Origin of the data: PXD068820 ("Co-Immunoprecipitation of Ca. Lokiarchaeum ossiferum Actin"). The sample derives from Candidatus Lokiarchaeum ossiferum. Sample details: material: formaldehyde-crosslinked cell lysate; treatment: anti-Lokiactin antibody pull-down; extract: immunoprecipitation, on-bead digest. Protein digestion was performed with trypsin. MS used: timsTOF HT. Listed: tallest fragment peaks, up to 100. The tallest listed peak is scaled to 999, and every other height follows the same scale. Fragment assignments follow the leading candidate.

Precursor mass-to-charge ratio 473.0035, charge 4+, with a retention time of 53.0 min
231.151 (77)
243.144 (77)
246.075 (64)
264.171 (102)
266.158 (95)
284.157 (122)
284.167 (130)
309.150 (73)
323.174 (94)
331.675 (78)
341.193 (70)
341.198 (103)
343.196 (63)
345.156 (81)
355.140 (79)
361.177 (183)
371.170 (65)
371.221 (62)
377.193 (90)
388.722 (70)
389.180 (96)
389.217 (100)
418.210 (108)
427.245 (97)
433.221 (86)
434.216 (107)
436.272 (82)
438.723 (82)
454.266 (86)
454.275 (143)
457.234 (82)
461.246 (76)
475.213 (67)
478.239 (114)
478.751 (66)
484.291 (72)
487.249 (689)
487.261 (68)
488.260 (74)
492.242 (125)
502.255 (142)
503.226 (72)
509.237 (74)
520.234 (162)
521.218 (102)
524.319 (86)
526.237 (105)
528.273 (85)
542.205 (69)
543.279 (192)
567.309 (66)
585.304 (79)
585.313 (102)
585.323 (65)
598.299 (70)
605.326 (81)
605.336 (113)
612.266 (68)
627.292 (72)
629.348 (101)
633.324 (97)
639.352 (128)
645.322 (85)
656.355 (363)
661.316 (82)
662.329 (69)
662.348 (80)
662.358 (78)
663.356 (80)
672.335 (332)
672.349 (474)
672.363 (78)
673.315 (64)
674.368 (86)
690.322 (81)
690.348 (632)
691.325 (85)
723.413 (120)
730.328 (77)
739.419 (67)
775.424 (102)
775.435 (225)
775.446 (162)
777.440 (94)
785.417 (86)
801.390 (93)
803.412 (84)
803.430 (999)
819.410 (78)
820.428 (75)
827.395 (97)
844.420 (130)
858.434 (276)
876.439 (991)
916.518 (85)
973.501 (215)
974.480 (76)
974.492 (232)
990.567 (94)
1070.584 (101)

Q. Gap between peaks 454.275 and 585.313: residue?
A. Peak-to-peak difference 131.038; matches methionine (M), residue mass 131.040.

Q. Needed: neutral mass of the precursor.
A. 1887.985 Da, which is the difference m/z − 1.00728 multiplied by 4.

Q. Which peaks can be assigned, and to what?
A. 284.167 y(2) | 341.193 y(3) | 454.275 y(4) | 585.313 y(5) | 672.349 y(6) | 819.410 y(7) | 876.439 y(8) | 438.723 y(8)^2 | 973.501 y(9) | 487.249 y(9)^2 | 656.355 b(6) | 803.430 b(7) | 916.518 b(8) | 1070.584 b(10) | 803.412 b(15)^2 | 266.158 y(2)-18 | 858.434 y(8)-18 | 478.239 y(9)-18^2 | 785.417 b(7)-18 | 775.435 a(7) | 389.180 int(PGFS)

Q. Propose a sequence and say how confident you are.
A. IGIKEDFIPGFSMLGHK (prob. 99%)

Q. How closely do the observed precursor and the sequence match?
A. Calculated m/z: 473.0052; error: -3.6 ppm.

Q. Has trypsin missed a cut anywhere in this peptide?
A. Cleavage was missed after K4, for a total of 1.

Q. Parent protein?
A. Thiamine pyrophosphate enzyme TPP-binding domain-containing protein (NEF87_002873, A0ABY6HSV5), residues 59 to 75.

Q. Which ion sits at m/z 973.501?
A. m/z 973.501 is y(9): the last 9 residues (PGFSMLGHK), charge 1+.